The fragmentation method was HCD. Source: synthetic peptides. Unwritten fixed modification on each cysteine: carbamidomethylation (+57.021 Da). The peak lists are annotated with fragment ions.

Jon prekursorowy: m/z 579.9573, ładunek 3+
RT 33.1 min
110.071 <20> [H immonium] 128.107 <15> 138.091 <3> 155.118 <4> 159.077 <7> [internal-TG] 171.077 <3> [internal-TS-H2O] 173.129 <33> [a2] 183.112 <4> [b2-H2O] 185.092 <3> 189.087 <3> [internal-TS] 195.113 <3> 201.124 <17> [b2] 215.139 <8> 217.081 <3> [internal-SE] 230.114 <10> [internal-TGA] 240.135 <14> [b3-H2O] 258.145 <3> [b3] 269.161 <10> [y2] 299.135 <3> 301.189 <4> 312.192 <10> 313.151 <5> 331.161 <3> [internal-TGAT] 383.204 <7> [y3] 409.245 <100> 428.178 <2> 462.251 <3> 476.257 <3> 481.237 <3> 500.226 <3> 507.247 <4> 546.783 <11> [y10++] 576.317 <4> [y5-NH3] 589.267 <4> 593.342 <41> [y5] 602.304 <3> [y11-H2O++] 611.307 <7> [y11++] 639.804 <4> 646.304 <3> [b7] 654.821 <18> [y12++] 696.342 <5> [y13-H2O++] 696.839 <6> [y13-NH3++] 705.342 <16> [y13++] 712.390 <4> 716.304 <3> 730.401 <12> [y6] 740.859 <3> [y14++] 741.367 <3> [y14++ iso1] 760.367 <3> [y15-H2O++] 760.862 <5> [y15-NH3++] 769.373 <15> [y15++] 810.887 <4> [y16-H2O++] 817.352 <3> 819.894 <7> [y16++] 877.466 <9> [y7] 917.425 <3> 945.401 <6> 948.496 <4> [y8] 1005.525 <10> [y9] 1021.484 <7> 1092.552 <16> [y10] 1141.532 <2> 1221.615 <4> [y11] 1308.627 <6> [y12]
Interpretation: VTGATSESGAFHPINHL
ID confidence: firm
Runners-up: none found
Mods: none
Molecular formula: C76H116N22O25
Calculated monoisotopic mass: 1736.8482 Da
Mass error: +1.1 ppm
Backbone bonds with an ion: 14 of 16
Measured neutral mass: 1736.850 Da